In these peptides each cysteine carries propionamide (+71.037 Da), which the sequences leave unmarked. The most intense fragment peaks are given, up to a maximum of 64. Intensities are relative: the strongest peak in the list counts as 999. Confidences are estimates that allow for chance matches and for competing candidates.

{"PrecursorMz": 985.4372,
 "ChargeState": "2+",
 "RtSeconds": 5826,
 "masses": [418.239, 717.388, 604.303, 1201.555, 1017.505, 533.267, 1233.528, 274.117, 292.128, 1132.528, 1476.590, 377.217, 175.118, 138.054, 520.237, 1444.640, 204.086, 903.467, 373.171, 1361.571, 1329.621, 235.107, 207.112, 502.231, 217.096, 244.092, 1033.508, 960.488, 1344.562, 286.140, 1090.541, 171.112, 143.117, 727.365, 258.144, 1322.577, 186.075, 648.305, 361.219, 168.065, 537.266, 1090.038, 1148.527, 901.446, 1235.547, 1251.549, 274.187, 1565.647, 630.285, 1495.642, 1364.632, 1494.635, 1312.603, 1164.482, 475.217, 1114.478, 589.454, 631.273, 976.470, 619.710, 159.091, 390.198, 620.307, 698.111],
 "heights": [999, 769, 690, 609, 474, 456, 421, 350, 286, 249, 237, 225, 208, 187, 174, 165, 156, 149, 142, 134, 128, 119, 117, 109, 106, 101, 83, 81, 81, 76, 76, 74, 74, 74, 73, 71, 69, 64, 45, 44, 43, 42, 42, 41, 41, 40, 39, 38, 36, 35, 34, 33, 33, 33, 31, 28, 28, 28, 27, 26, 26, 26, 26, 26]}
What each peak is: no ion series assigned
Putative IDs: no confident match
Measured neutral mass: 1968.860 Da

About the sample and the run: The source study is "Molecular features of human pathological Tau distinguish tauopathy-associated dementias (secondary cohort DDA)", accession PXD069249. In terms of species, the sample is from Homo sapiens. Sample conditions: material: brain tissue, Brodmann area 39; extract: sarkosyl-insoluble fraction; clinical group: corticobasal degeneration. Enzyme: trypsin. The instrument in this experiment was Q Exactive HF; ions were fragmented by HCD.